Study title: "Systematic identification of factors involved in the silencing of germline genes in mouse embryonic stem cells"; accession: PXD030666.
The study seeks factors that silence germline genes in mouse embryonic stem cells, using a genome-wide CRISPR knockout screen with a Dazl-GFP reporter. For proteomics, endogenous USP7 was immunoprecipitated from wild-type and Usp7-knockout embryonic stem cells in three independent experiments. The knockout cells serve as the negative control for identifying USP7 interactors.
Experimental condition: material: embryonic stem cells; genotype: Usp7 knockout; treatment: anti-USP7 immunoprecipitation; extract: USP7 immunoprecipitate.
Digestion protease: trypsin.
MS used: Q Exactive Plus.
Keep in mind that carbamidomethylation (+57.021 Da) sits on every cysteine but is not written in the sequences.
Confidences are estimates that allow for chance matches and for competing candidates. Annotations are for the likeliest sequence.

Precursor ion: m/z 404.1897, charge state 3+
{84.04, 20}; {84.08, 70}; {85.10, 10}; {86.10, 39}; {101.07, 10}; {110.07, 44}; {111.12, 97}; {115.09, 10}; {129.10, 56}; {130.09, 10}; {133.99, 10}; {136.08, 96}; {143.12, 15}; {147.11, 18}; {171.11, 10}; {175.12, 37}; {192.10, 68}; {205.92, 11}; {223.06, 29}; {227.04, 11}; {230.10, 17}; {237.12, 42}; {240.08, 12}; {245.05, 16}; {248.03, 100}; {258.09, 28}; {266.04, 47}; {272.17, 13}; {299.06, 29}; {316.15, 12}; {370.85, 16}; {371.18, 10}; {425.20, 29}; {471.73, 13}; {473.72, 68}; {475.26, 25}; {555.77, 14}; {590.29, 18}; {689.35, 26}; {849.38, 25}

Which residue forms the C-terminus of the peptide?
It is arginine (R).

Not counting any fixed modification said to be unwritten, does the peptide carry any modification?
No, there is none to report.

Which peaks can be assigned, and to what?
y1 175.12
y4 475.26
y5 590.29
y6 689.35
y7 849.38
y7++ 425.20
y8++ 473.72
y8+++ 316.15
a2 237.12
imm. K-NH3 84.08
imm. Y 136.08

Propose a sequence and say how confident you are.
  YTPCVDKGDR [99%]